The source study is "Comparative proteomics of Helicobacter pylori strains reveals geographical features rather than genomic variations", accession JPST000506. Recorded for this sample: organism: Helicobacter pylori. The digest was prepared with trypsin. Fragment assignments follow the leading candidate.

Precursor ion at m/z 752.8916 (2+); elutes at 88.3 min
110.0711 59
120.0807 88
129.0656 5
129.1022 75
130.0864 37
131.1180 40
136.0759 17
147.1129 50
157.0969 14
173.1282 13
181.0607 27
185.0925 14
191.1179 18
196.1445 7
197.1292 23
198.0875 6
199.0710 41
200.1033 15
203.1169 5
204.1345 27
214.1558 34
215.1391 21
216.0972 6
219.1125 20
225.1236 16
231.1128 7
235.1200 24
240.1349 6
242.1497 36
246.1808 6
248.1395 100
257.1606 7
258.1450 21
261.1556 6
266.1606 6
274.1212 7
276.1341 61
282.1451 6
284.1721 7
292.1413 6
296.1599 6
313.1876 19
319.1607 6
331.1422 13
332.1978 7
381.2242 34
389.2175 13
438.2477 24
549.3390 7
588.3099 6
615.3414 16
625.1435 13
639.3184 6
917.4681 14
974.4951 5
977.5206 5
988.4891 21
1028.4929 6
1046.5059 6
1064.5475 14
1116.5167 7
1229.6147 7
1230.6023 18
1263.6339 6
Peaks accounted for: 147.1129 is y1+; 284.1721 is y2+; 381.2242 is y3+; 917.4681 is y7+; 129.0656 is b1+; 276.1341 is b2+; 389.2175 is b3+; 588.3099 is b5+; 129.1022 is y1-H2O+; 130.0864 is y1-NH3+; 266.1606 is y2-H2O+; 639.3184 is y5-NH3+; 248.1395 is a2+; 313.1876 is int LQA; 110.0711 is immonium H; 120.0807 is immonium F
Interpretation: [Carbamidomethyl]-AFLQAFNQFPHK, fair
Neutral mass: 1503.769 Da